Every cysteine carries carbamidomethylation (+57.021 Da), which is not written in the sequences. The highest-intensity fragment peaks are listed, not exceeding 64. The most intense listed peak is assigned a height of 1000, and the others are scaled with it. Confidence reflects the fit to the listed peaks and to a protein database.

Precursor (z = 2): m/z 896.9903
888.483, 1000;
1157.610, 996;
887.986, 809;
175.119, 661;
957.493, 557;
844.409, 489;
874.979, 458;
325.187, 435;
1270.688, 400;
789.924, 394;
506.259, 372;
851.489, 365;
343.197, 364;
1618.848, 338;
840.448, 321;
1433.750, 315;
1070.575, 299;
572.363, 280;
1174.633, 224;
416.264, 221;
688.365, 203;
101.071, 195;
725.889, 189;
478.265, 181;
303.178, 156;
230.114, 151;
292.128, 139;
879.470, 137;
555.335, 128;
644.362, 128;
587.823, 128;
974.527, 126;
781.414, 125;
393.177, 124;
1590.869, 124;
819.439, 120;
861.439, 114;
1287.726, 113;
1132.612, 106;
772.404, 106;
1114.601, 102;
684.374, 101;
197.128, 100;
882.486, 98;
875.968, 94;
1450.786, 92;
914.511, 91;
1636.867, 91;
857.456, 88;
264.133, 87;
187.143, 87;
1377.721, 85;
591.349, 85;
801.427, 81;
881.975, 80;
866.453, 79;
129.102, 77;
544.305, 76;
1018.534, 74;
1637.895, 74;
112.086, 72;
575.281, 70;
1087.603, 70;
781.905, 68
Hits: {"LTQYLSLLCERIQR": 0.99}
Elemental formula: C78H133N23O23S
Calculated mass: 1791.9665 Da
Matched intensity: 83%
Interpreted peaks:
| m/z | ion |
|---|---|
| 175.12 | y1 |
| 303.18 | y2 |
| 416.26 | y3 |
| 572.36 | y4 |
| 861.44 | y6 |
| 974.53 | y7 |
| 1087.60 | y8 |
| 544.31 | y8^2 |
| 1174.63 | y9 |
| 587.82 | y9^2 |
| 1287.73 | y10 |
| 644.36 | y10^2 |
| 1450.79 | y11 |
| 725.89 | y11^2 |
| 789.92 | y12^2 |
| 840.45 | y13^2 |
| 343.20 | b3 |
| 506.26 | b4 |
| 1377.72 | b11 |
| 1618.85 | b13 |
| 555.34 | y4-NH3 |
| 684.37 | y5-NH3 |
| 844.41 | y6-NH3 |
| 957.49 | y7-NH3 |
| 1070.58 | y8-NH3 |
| 1157.61 | y9-NH3 |
| 1270.69 | y10-NH3 |
| 1433.75 | y11-NH3 |
| 781.41 | y12-NH3^2 |
| 197.13 | b2-H2O |
| 325.19 | b3-H2O |
| 688.37 | b6-H2O |
| 801.43 | b13-NH3^2 |
| 187.14 | a2 |
| 478.27 | a4 |
| 1590.87 | a13 |
| 887.99 | prec-H2O^2 |
| 888.48 | prec-NH3^2 |
| 230.11 | int(TQ) |
| 264.13 | int(QY-CO) |
| 292.13 | int(QY) |
| 393.18 | int(TQY) |
| 101.07 | immonium Q |
| 112.09 | immonium R-NH3 |

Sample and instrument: Experimental condition: run type: standard. Fragmentation | HCD. Source: synthetic peptides.